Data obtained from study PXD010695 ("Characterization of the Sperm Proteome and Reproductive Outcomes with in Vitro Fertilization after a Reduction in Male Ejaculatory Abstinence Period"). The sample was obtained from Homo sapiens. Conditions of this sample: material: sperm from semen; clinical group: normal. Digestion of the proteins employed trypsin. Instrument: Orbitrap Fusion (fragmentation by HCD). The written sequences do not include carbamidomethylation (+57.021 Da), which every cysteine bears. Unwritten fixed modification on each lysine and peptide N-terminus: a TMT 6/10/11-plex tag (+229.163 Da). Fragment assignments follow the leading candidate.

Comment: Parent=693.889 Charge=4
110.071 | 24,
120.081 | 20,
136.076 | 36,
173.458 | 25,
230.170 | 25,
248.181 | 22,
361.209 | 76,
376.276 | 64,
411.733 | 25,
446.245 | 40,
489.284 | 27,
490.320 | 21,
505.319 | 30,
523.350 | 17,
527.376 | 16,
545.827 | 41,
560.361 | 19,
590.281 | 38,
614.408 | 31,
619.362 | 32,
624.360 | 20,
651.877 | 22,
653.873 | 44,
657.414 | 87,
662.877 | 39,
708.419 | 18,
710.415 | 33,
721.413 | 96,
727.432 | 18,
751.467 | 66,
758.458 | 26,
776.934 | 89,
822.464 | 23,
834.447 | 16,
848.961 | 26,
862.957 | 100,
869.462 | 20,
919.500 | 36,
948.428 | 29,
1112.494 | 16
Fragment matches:
- imm(H), 110.071
- imm(F), 120.081
- tag ion, 230.170
- y(4) 2+, 361.209
- y(1), 376.276
- y(5) 2+, 411.733
- b(7) 2+, 489.284
- b(8) 2+, 545.827
- y(3)-CH4SO, 560.361
- b(4), 614.408
- b(9) 2+, 619.362
- y(3), 624.360
- b(10)-H2O 2+, 653.873
- y(4)-CH4SO, 657.414
- b(10) 2+, 662.877
- b(11)-H2O 2+, 710.415
- y(4), 721.413
- b(5), 751.467
- y(5)-CH4SO, 758.458
- b(12) 2+, 776.934
- y(5), 822.464
- b(13) 2+, 834.447
- b(14) 2+, 862.957
- b(15) 2+, 919.500
Assignment: GITLHPELFSIDN[Deamidated]GLLTPTM[Oxidation]K
Estimated probability: 98%
Chemical formula: C120[13C]8H208N26[15N]2O37S | Monoisotopic mass: 2771.5185 Da | Matched intensity: 73% | Bonds covered: 14 of 20 | Source protein: Long-chain-fatty-acid--CoA ligase 1 (ACSL1, P33121) | Taxon: Homo sapiens | Observed mass: 2771.527 Da